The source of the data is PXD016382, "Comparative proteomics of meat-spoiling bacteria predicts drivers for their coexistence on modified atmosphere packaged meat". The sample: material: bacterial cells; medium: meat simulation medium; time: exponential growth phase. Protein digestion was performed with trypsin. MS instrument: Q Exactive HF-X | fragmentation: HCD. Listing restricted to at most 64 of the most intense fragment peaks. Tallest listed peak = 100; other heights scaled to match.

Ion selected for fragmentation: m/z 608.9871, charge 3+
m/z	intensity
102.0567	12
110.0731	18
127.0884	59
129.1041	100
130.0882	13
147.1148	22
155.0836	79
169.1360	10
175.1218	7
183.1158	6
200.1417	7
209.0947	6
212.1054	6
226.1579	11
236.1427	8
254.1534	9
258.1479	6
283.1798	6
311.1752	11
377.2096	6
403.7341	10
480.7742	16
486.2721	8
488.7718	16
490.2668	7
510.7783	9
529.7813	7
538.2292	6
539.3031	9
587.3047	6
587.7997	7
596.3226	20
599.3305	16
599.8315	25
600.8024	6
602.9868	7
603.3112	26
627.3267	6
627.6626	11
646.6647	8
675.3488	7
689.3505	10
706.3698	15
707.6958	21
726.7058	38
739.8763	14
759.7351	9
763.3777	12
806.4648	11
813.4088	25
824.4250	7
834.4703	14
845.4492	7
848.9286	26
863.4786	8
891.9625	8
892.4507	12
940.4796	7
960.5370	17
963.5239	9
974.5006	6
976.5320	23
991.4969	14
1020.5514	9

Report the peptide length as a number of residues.
It contains 16 residues.

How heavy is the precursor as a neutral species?
Subtract 1.00728 from the m/z and multiply the result by 3: 1823.939 Da.

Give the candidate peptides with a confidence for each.
KAFTGEEVEKTEVTEK 99%

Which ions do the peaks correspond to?
y1 = 147.1148; y3 = 377.2096; y6 = 706.3698; y7 = 834.4703; y10(2+) = 596.3226; y12(2+) = 689.3505; y13(2+) = 739.8763; y14(2+) = 813.4088; y15(2+) = 848.9286; b2 = 200.1417; b7 = 763.3777; b9 = 991.4969; b12(2+) = 675.3488; y1-18 = 129.1041; y1-17 = 130.0882; y2-18 = 258.1479; y5-18 = 587.3047; y10-17(2+) = 587.7997; b2-17 = 183.1158; precursor-18(3+) = 602.9868; precursor-17(3+) = 603.3112; immonium E = 102.0567